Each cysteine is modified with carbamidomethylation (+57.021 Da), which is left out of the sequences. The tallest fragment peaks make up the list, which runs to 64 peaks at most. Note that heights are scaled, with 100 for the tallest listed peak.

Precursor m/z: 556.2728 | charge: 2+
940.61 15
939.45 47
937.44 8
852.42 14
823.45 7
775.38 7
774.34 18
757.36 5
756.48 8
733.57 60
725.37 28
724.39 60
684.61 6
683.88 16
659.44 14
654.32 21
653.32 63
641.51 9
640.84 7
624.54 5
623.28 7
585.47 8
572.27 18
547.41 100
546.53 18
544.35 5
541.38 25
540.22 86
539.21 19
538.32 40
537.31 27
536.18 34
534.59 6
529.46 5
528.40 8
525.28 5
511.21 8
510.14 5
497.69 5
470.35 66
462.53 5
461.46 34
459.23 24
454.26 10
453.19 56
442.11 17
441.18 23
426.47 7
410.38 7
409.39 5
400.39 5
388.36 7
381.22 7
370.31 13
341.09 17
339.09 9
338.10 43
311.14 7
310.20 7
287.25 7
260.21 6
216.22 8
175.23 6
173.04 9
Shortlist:
#1 TASQALSN(deam)YR | 99%
PTMs: deamidation on N8
Precursor error: +0.4 ppm
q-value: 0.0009
Source protein: Aminopeptidase (HNR31_001884, A0A7W0C037)
Fragment ions:
173.04,b2
175.23,y1
260.21,b3
338.10,y2
441.18,b5-H2O
453.19,y3
454.26,y3 M+1
459.23,b5
470.35,y8²⁺
540.22,y4
541.38,y4 M+1
544.35,a6
547.41,p-H2O²⁺
572.27,b6
653.32,y5
654.32,y5 M+1
659.44,b7
724.39,y6
725.37,y6 M+1
756.48,b8-H2O
774.34,b8
775.38,b8 M+1
852.42,y7
937.44,b9
939.45,y8
940.61,y8 M+1

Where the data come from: The sample is from Thermaerobacillus caldiproteolyticus. Sample details: strain: 1A02591; material: culture supernatant (secretome); medium: casein medium (0.3% casein, 0.2% yeast extract, artificial seawater, pH 7.5); time: 12 h growth at 55°C; extract: TCA/acetone precipitated proteins, trypsin digest; genome: JAEILW000000000. enzyme=trypsin. Spectra were recorded on LTQ Orbitrap Elite using CID fragmentation. Fragment tolerance: 0.5 m/z.